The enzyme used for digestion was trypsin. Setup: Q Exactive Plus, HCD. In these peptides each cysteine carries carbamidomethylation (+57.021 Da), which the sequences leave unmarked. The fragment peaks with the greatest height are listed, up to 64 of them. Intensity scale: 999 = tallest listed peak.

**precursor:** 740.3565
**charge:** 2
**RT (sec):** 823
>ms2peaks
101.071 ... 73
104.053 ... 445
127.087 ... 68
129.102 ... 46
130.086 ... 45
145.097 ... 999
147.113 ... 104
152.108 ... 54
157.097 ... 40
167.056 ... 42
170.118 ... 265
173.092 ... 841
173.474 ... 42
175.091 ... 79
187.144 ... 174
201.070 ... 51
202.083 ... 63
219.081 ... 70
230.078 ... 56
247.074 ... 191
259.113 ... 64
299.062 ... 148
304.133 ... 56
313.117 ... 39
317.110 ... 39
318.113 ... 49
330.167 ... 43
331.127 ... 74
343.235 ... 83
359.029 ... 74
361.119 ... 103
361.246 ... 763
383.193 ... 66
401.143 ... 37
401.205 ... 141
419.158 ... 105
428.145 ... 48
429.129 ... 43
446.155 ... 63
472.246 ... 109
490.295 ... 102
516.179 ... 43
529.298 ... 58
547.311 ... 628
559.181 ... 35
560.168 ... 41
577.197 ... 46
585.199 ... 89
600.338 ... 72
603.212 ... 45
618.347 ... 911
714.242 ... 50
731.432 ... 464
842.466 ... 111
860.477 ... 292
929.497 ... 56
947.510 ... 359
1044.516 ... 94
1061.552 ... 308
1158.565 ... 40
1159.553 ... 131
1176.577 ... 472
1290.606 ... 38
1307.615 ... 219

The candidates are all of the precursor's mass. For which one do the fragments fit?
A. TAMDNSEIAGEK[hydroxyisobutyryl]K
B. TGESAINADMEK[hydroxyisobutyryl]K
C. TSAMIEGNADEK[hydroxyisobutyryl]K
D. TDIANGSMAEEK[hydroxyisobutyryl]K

Select A (TAMDNSEIAGEK[hydroxyisobutyryl]K).

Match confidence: 90%
Ion assignments: y1 = 147.113; y2 = 361.246; y3 = 490.295; y4 = 547.311; y5 = 618.347; y6 = 731.432; y7 = 860.477; y8 = 947.510; y9 = 1061.552; y10 = 1176.577; y11 = 1307.615; b2 = 173.092; b3 = 304.133; b4 = 419.158; y1-H2O = 129.102; y1-NH3 = 130.086; y2-H2O = 343.235; y4-H2O = 529.298; y5-H2O = 600.338; y7-H2O = 842.466; y8-H2O = 929.497; y9-NH3 = 1044.516; y10-H2O = 1158.565; y10-NH3 = 1159.553; y11-NH3 = 1290.606; b5-NH3 = 516.179; b6-NH3 = 603.212; a2 = 145.097; internal-NS = 202.083; internal-MD-CO = 219.081; internal-DN = 230.078; internal-MD = 247.074; internal-NSE-H2O = 313.117; internal-DNS = 317.110; internal-AMD = 318.113; internal-SEI = 330.167; internal-NSE = 331.127; internal-MDN = 361.119; internal-GEK[hydroxyisobutyryl]-H2O = 383.193; internal-GEK[hydroxyisobutyryl] = 401.205; internal-DNSE = 446.155; imm(M) = 104.053